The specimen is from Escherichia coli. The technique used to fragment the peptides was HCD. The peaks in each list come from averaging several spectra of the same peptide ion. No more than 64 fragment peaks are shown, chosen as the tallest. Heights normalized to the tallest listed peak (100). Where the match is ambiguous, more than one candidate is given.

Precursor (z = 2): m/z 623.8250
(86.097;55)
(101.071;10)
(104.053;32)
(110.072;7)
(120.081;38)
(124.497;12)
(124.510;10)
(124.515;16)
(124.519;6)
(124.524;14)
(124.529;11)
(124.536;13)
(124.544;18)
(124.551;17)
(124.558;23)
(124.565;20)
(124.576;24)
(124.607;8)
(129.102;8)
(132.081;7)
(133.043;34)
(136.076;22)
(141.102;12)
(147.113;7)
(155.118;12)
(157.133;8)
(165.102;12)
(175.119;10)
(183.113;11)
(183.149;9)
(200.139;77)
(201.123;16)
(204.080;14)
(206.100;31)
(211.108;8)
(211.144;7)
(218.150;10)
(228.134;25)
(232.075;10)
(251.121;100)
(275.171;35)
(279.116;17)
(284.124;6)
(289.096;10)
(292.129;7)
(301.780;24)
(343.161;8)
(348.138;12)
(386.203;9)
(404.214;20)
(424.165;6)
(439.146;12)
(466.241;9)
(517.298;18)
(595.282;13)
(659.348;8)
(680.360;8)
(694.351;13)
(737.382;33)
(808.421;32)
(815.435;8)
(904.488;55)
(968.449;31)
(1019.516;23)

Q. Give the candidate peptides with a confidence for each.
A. NIDPLVEAGYR
Probability: 99%
Next best: none found

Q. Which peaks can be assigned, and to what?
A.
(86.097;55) [imm(L/I)]
(101.071;10) [unassigned]
(104.053;32) [unassigned]
(110.072;7) [unassigned]
(120.081;38) [unassigned]
(124.497;12) [unassigned]
(124.510;10) [unassigned]
(124.515;16) [unassigned]
(124.519;6) [unassigned]
(124.524;14) [unassigned]
(124.529;11) [unassigned]
(124.536;13) [unassigned]
(124.544;18) [unassigned]
(124.551;17) [unassigned]
(124.558;23) [unassigned]
(124.565;20) [unassigned]
(124.576;24) [unassigned]
(124.607;8) [unassigned]
(129.102;8) [unassigned]
(132.081;7) [unassigned]
(133.043;34) [unassigned]
(136.076;22) [imm(Y)]
(141.102;12) [unassigned]
(147.113;7) [unassigned]
(155.118;12) [unassigned]
(157.133;8) [unassigned]
(165.102;12) [unassigned]
(175.119;10) [y1]
(183.113;11) [unassigned]
(183.149;9) [unassigned]
(200.139;77) [a2]
(201.123;16) [unassigned]
(204.080;14) [unassigned]
(206.100;31) [unassigned]
(211.108;8) [b2-NH3]
(211.144;7) [unassigned]
(218.150;10) [unassigned]
(228.134;25) [b2]
(232.075;10) [unassigned]
(251.121;100) [unassigned]
(275.171;35) [unassigned]
(279.116;17) [unassigned]
(284.124;6) [unassigned]
(289.096;10) [unassigned]
(292.129;7) [AGY internal]
(301.780;24) [unassigned]
(343.161;8) [b3]
(348.138;12) [unassigned]
(386.203;9) [unassigned]
(404.214;20) [unassigned]
(424.165;6) [unassigned]
(439.146;12) [unassigned]
(466.241;9) [y4]
(517.298;18) [unassigned]
(595.282;13) [y5]
(659.348;8) [unassigned]
(680.360;8) [unassigned]
(694.351;13) [y6]
(737.382;33) [unassigned]
(808.421;32) [unassigned]
(815.435;8) [unassigned]
(904.488;55) [y8]
(968.449;31) [unassigned]
(1019.516;23) [y9]

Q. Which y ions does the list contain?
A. y1, y4, y5, y6, y8 and y9.

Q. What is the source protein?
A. 2-hydroxy-6-oxononadienedioate/2-hydroxy-6-oxononatrienedioate hydrolase (mhpC, P77044), residues 57 to 67.

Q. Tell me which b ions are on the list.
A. b2 and b3.

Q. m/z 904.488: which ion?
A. m/z 904.488 represents y8, namely the last 8 residues (PLVEAGYR), charge 1+.